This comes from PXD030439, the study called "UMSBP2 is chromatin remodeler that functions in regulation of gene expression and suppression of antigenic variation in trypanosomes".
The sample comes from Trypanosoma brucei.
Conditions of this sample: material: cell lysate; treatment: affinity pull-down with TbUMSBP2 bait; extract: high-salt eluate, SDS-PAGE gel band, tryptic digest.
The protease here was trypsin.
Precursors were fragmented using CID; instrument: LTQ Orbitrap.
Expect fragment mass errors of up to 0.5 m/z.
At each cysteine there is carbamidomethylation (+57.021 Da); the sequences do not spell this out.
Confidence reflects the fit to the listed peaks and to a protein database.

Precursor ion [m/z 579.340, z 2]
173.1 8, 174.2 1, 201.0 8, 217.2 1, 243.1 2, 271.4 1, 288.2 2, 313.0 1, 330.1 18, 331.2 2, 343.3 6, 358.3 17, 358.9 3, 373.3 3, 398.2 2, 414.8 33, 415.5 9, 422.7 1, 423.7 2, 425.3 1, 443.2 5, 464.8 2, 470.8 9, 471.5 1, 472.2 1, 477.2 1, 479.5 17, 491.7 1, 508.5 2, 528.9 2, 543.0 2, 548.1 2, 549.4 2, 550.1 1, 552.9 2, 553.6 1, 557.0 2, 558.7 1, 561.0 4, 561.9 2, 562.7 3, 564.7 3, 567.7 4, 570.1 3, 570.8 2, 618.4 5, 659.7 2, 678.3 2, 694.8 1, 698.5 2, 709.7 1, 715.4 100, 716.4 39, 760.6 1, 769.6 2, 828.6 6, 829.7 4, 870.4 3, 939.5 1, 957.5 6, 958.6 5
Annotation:
- y(3) +PAR, 343.3
- y(5) +FK, 618.4
- y(6) +P, 715.4
- y(6)++, 358.3
- y(7) +I, 828.6
- y(7)++, 414.8
- y(8) +E, 957.5
- y(8)++, 479.5
- b(2) +SI, 201.0
- b(3) +E, 330.1
- b(4) +I, 443.2
- y(6)-NH3, 698.5
- a(2), 173.1
- y(6) 13C, 716.4
- y(7) 13C, 829.7
Best match: SIEIPFKPAR
How sure: near certain, 99%
Formula: C54H88N14O14
Monoisotopic mass: 1156.6604 Da
Matched intensity: 72%
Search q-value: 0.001
Protein's organism: Trypanosoma brucei